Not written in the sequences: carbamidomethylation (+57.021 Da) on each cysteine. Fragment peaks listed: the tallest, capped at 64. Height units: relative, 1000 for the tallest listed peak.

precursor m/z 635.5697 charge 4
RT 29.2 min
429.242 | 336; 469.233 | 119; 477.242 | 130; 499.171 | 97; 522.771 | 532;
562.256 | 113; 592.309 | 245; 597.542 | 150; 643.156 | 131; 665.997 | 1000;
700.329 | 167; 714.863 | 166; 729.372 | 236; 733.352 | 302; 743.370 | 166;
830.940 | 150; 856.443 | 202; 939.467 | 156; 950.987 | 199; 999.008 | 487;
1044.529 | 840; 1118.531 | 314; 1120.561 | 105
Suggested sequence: EVISDPSTPKPNTEPFAHYPQGK, very likely
Mods: none; Molecular formula: C114H171N29O37; Calculated mass: 2538.2391 Da; Explained intensity: 58%; Bonds covered: 7 of 22; Protein: AMP deaminase (AMPD, O80452); Taxon: Arabidopsis thaliana; Precursor neutral mass: 2538.250 Da; Order not shown by the fragments: E1-I3, P6-K10, P11-E14, P15-A17, Y19-K23
Labelled peaks:
  592.309 y5
  729.372 y6
  1044.529 y9
  522.771 y9²⁺
  743.370 y13²⁺
  665.997 y18³⁺
  733.352 y20³⁺
  429.242 b4

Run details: Organism(s): Arabidopsis thaliana. Thylakoids pelleted from leaf homogenate; plastoglobules released by sonication and floated on sucrose, lyophilized; SDS-PAGE, lanes cut into 7 or 9 slices, in-gel trypsin digestion; label-free nano-LC-MS/MS on Q Exactive. Recorded for this sample: strain: Col-0; time: 2.5 weeks growth; medium: soil, 16 hour photoperiod. Enzyme used for proteolysis: trypsin. Instrument used: Q Exactive.